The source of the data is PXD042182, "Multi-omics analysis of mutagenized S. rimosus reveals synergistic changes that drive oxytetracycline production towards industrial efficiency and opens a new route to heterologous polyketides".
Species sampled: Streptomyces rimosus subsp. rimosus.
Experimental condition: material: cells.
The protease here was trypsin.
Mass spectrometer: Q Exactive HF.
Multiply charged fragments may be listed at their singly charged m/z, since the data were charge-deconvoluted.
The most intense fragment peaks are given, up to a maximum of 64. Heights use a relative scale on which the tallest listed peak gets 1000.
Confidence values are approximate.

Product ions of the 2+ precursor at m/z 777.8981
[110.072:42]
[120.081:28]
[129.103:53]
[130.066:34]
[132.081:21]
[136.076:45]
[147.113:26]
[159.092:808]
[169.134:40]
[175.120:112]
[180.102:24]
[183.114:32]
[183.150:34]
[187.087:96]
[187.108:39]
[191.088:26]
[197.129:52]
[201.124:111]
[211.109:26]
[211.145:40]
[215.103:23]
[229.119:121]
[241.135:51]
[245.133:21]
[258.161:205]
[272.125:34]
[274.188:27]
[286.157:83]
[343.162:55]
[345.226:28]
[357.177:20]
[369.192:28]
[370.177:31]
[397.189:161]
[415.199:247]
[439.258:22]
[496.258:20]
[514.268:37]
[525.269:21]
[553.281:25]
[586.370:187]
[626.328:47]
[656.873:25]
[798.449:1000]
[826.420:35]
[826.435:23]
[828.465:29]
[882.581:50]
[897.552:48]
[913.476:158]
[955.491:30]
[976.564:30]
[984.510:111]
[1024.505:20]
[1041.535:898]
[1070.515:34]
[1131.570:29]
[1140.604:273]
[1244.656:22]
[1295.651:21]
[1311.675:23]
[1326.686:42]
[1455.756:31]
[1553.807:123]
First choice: EVWVGADPDQLAVR
Confidence: very strong
PTMs: none | Calculated monoisotopic mass: 1553.7838 Da | Error: -1.4 ppm | Explained intensity: 77% | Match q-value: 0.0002 | Protein match: Peptide chain release factor 1 (SRIMR7_36285, A0ABY3ZBE1) | Taxon: Streptomyces rimosus | Precursor neutral mass: 1553.782 Da
Peak assignments: 159.09 = immonium W, 175.12 = y1, 201.12 = a2, 211.11 = b2-H2O, 229.12 = b2, 258.16 = int VW-CO, 274.19 = y2, 286.16 = int VW, 343.16 = int VGAD, 345.23 = y3, 357.18 = int DQL, 397.19 = b3-H2O, 415.20 = b3, 496.26 = b4-H2O, 514.27 = b4, 525.27 = int PDQLA, 553.28 = b5-H2O, 586.37 = y5, 798.45 = y7, 913.48 = y8, 984.51 = y9, 1024.51 = y10-NH3, 1041.54 = y10, 1140.60 = y11, 1326.69 = y12